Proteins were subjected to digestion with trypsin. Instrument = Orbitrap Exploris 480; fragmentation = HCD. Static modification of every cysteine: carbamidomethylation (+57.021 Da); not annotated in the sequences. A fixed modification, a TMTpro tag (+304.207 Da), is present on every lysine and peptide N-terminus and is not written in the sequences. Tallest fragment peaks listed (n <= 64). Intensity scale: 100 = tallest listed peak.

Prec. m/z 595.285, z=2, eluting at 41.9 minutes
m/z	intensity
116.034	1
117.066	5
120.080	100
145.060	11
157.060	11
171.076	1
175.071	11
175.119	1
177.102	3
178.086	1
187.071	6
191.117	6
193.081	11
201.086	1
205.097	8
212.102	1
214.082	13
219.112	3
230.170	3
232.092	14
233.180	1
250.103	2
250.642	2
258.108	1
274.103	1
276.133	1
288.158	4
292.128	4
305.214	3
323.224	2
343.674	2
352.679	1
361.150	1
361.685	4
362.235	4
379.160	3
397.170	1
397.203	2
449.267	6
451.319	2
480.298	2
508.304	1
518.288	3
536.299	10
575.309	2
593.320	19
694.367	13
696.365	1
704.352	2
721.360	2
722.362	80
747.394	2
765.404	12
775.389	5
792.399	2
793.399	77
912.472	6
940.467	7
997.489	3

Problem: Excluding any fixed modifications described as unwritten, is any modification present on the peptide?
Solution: None.

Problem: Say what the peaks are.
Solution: y2 +SS 193.081 | y3 +G 250.103 | y4 +F 397.170 | b1 +G 362.235 | b2 +S 449.267 | b3 +S 536.299 | b4 +G 593.320 | b5 +E 722.362 | b6 +A 793.399 | b7 +F 940.467 | b8 +G 997.489 | y2-H2O 175.071 | y3-H2O 232.092 | y4-H2O 379.160 | b3-H2O 518.288 | b4-H2O 575.309 | b5-H2O 704.352 | b6-H2O 775.389 | a3 508.304 | a5 694.367 | a6 765.404 | a7 912.472 | internal SG-CO 117.066 | internal SG 145.060 | internal FG-CO 177.102 | internal GE 187.071 | internal AF-CO 191.117 | internal EA 201.086 | internal FG 205.097 | internal AF 219.112 | internal GEA 258.108 | internal SGE 274.103 | internal AFG 276.133 | internal FGS 292.128 | imm(F) 120.080 | cleaved tag 305.214

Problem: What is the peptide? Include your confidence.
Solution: GSSGEAFGSS
Assignment confidence: 0.99

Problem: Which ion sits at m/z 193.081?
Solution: m/z 193.081 is assigned as y2, that is, the last 2 residues (SS), charge 1+.

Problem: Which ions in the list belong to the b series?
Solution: b1, b2, b3, b4, b5, b6, b7 and b8.

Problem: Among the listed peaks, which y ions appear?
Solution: y2, y3 and y4.